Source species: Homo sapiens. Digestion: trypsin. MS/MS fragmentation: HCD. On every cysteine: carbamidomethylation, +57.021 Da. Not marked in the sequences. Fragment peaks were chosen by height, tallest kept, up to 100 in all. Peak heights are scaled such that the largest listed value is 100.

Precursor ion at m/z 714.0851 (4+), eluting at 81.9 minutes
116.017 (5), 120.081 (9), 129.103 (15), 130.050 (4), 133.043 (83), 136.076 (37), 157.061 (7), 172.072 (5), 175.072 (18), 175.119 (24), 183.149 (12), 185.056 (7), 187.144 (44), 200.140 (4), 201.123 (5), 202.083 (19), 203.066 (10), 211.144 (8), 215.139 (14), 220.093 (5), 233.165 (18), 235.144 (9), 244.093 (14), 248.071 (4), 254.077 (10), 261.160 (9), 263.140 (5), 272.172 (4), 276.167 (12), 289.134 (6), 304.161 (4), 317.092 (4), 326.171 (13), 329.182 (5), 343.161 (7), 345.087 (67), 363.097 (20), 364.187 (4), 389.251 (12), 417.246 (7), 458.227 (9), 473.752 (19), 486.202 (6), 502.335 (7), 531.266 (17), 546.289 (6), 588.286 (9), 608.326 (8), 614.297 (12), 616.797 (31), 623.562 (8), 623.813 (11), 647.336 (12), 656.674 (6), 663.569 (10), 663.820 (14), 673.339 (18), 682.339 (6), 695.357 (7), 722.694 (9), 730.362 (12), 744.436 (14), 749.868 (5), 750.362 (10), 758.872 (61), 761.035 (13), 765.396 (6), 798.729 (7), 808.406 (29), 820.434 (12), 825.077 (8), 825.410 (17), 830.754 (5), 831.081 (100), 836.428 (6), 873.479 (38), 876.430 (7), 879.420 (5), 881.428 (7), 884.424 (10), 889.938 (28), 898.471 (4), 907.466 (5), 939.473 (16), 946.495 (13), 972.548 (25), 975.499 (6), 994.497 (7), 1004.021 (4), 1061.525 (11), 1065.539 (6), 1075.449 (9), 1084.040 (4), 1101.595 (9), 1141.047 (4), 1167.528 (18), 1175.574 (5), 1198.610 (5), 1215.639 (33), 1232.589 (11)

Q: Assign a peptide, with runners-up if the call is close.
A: {"DSCPLDCKVYVGNLGNN(deam)GNKTELER": "99%"}

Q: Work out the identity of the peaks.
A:
- 175.119: y1
- 304.161: y2
- 417.246: y3
- 546.289: y4
- 647.336: y5
- 946.495: y8
- 473.752: y8 2+
- 1061.525: y9
- 531.266: y9 2+
- 1175.574: y10
- 588.286: y10 2+
- 1232.589: y11
- 616.797: y11 2+
- 673.339: y12 2+
- 730.362: y13 2+
- 758.872: y14 2+
- 808.406: y15 2+
- 889.938: y16 2+
- 939.473: y17 2+
- 722.694: y19 3+
- 1141.047: y20 2+
- 761.035: y20 3+
- 798.729: y21 3+
- 831.081: y22 3+
- 623.562: y22 4+
- 884.424: y23 3+
- 663.569: y23 4+
- 203.066: b2
- 363.097: b3
- 1075.449: b9
- 749.868: y14-H2O 2+
- 750.362: y14-NH3 2+
- 881.428: y16-NH3 2+
- 185.056: b2-H2O
- 345.087: b3-H2O
- 175.072: a2
- 172.072: GN internal
- 183.149: PL-CO internal
- 211.144: PL internal
- 235.144: VY-CO internal
- 248.071: SC internal
- 263.140: VY internal
- 289.134: CK internal
- 326.171: PLD internal
- 486.202: CPLD internal
- 614.297: PLDCK internal
- 133.043: Imm-C(cam)
- 136.076: Imm-Y
- 623.813: y22 4+ iso1
- 663.820: y23 4+ iso1